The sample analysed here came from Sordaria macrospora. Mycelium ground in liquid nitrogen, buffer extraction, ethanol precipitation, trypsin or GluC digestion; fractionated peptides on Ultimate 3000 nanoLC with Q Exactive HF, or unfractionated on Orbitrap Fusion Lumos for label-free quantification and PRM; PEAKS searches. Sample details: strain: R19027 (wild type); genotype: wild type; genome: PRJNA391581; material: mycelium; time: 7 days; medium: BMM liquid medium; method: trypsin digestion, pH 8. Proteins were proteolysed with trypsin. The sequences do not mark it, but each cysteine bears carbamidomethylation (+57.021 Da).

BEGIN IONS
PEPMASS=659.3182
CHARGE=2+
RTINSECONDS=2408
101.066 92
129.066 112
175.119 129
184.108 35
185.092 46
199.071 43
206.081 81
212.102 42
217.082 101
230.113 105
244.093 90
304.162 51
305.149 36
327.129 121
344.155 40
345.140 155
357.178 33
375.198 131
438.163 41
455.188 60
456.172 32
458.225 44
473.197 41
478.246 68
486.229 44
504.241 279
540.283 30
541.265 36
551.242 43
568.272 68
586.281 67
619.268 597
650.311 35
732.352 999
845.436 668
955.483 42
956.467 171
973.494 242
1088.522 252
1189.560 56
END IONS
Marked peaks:
732.352  y6
845.436  y7
619.268  y5
504.241  y4
1088.522  y9
973.494  y8
956.467  y8-NH3
345.140  b4
375.198  y3
175.119  y1
327.129  b4-H2O
129.066  b2
230.113  b3
217.082  TD internal
244.093  DQ internal
568.272  b6-H2O
478.246  y8-H2O^2+
586.281  b6
455.188  b5-H2O
1189.560  y10
304.162  y2
486.229  y4-H2O
458.225  TDQL internal
199.071  TD-H2O internal
212.102  b3-H2O
955.483  y8-H2O
473.197  b5
650.311  prec-H2O^2+
357.178  DQL internal
456.172  b5-NH3
Interpretation: GATDQLLDEAER (confidence 0.99)
Molecular formula: C53H88N16O23; Monoisotopic mass: 1316.6208 Da; Explained intensity: 91%; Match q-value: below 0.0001; Protein's organism: Sordaria macrospora; Measured neutral mass: 1316.622 Da